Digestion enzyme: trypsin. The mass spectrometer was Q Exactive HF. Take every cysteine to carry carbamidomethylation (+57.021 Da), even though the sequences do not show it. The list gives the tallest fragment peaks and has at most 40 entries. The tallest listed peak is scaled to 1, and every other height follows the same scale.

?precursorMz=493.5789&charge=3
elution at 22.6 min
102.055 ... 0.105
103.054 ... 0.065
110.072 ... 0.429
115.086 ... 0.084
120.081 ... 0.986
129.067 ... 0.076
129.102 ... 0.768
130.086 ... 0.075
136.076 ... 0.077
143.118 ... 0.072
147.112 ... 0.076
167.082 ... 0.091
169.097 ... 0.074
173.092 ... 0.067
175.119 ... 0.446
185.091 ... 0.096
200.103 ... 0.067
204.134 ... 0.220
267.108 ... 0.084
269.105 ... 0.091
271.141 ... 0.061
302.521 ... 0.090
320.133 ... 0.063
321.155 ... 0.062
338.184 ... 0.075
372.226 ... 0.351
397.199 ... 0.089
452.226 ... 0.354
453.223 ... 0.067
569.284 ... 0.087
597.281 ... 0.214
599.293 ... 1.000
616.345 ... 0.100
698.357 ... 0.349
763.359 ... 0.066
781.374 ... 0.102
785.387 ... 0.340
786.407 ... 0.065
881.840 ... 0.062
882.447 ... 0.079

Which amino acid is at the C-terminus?
Arginine, symbol R.

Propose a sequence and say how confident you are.
KMHEAPSVFNYR 99%

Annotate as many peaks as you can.
m/z 102.055: immonium E
m/z 110.072: immonium H
m/z 120.081: immonium F
m/z 136.076: immonium Y
m/z 167.082: int. PS-18
m/z 169.097: int. AP
m/z 175.119: y1
m/z 185.091: int. PS
m/z 267.108: int. HE
m/z 269.105: int. MH
m/z 321.155: y2-17
m/z 338.184: y2
m/z 397.199: b3
m/z 452.226: y3
m/z 569.284: a5
m/z 597.281: b5
m/z 599.293: y4
m/z 698.357: y5
m/z 763.359: b7-18
m/z 781.374: b7
m/z 785.387: y6
m/z 882.447: y7

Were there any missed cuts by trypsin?
After K1; 1 in total.